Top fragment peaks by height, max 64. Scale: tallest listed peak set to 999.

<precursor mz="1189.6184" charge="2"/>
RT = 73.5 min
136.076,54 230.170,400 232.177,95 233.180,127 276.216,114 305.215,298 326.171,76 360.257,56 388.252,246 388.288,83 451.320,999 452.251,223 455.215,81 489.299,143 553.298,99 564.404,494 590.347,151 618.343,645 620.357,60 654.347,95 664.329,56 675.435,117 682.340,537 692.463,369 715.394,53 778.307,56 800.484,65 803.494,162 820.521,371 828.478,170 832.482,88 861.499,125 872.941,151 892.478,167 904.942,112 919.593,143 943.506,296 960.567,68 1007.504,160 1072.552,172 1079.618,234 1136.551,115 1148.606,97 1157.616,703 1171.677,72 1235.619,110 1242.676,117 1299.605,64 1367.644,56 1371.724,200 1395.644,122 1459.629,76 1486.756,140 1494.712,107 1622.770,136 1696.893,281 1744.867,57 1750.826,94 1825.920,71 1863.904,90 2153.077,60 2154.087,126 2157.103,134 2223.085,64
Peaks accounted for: 136.08 imm Y | 305.22 whole tag | 326.17 internal PID | 451.32 y1 | 452.25 b1 | 455.22 internal EPID | 489.30 b2-CH4SO | 553.30 b2 | 564.40 y2 | 618.34 b3-CH4SO | 654.35 a3 | 664.33 b3-H2O | 675.44 y3-NH3 | 682.34 b3 | 692.46 y3 | 715.39 b4-CH4SO | 778.31 internal PIDEYC[Carbamidomethyl] | 803.49 y4-NH3 | 820.52 y4 | 828.48 b5-CH4SO | 892.48 b5 | 919.59 y5 | 943.51 b6-CH4SO | 1007.50 b6 | 1072.55 b7-CH4SO | 1079.62 y6 | 1136.55 b7 | 1157.62 precursor-CH4SO^2 | 1235.62 b8-CH4SO | 1242.68 y7 | 1299.61 b8 | 1371.72 y8 | 1395.64 b9-CH4SO | 1459.63 b9 | 1486.76 y9 | 1494.71 b10-CH4SO | 1622.77 b11-CH4SO | 1696.89 y11 | 1750.83 b12-CH4SO | 1825.92 y12 | 1863.90 b13-CH4SO
Best match: [TMTpro]-M[Oxidation]TEPIDEYC[Carbamidomethyl]VQQLK[TMTpro]
Confidence: confident
PTMs: a TMTpro tag on the N-terminus, oxidation on M1, carbamidomethylation on C9 and a TMTpro tag on K14
Elemental formula: C91[13C]14H170N20[15N]4O33S2
Calculated monoisotopic mass: 2377.2155 Da
Cleavages seen: 12 of 13
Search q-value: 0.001
Order taken from the database: P4-I5

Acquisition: Experimental condition: organism: Homo sapiens; influenza A virus; strain: A549; material: cells; fraction: F14. The proteins underwent trypsin digestion. Fragmentation used: HCD.